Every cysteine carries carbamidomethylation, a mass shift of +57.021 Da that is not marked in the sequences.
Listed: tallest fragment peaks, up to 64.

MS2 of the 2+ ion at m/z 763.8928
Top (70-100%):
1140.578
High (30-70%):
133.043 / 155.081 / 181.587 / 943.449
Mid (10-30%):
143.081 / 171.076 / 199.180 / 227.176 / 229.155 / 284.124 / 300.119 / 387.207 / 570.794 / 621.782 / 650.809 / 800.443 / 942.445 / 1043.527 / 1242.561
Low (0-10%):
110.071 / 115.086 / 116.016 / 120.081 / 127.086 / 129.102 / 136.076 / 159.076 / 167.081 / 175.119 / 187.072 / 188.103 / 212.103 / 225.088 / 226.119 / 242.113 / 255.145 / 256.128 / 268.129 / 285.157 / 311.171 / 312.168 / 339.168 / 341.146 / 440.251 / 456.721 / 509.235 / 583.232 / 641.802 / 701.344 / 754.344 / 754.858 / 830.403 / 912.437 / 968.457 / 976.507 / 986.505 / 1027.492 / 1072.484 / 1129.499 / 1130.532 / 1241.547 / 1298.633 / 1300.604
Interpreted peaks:
y2 +PI 229.155
y4 +PN 440.251
y7 +GFR 800.443
y9 +GE 986.505
y10 +G 1043.527
y11 +P 1140.578
y11²⁺ 570.794
y12 +C 1300.604
y12²⁺ 650.809
b2 +IL 227.176
b3 +C 387.207
b12 1298.633
y12-H2O²⁺ 641.802
a2 199.180
int(PGG) 212.103
int(PGGE) 341.146
Imm-F 120.081
Imm-C(cam) 133.043
Match: ILCPGGEGFRPNPI [very high, 99%]
Mods: only the fixed ones
Chemical formula: C68H107N19O19S
Explained intensity: 44%
Protein's organism: Homo sapiens
Measured neutral mass: 1525.771 Da

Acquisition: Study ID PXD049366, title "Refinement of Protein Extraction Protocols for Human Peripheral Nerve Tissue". Sampled organism(s): Homo sapiens. The proteins had been digested by trypsin. Fragmentation was carried out by HCD, with Orbitrap Eclipse as the instrument.